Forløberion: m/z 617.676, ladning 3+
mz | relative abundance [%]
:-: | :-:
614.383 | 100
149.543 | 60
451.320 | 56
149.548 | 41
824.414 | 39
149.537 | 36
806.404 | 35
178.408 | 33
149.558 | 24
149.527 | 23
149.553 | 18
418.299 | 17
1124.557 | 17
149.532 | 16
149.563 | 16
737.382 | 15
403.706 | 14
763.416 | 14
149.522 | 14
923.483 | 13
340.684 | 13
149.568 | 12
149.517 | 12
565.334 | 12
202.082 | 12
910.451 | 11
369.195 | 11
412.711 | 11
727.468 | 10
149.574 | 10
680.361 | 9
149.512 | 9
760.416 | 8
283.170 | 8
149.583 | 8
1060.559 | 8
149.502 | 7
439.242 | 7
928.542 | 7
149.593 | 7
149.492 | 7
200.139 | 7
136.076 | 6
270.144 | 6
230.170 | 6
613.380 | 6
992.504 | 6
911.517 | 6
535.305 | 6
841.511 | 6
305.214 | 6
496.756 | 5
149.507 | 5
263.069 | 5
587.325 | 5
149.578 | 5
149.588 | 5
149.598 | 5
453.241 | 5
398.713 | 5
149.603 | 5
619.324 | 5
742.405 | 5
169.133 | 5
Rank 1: (+304.21)-LM(+15.99)DGSVSNIYK(+304.21)
Certainty: 99%
Chemical formula: C69[13C]14H137N15[15N]4O25S; Calculated mass: 1850.0105 Da; Share of listed intensity explained: 41%; Bond coverage: 10 of 10; From protein: Cytoplasmic FMR1-interacting protein 1 (CYFIP1, Q7L576); Location: 273-283; Species: Homo sapiens; Neutral mass: 1850.006 Da; Specificity: one end was not made by the enzyme; Stretches of unproven order: none
Marked peaks: 136.08 is imm. Y, 305.21 is cleaved tag, 418.30 is b1, 451.32 is y1, 565.33 is b2, 614.38 is y2, 680.36 is b3, 727.47 is y3, 737.38 is b4, 760.42 is b5-CH4SO, 806.40 is b5-H2O, 824.41 is b5, 841.51 is y4, 911.52 is y5-NH3, 923.48 is b6, 928.54 is y5, 992.50 is b7-H2O, 1060.56 is b8-CH4SO, 1124.56 is b8

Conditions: Sample organism: Homo sapiens. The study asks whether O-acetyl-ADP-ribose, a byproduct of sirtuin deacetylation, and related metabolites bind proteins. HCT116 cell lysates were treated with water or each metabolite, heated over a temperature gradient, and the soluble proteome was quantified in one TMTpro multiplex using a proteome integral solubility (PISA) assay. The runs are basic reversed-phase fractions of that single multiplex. Digestion enzyme: trypsin. Tandem mass spectra were obtained on Orbitrap Fusion Lumos by means of HCD fragmentation.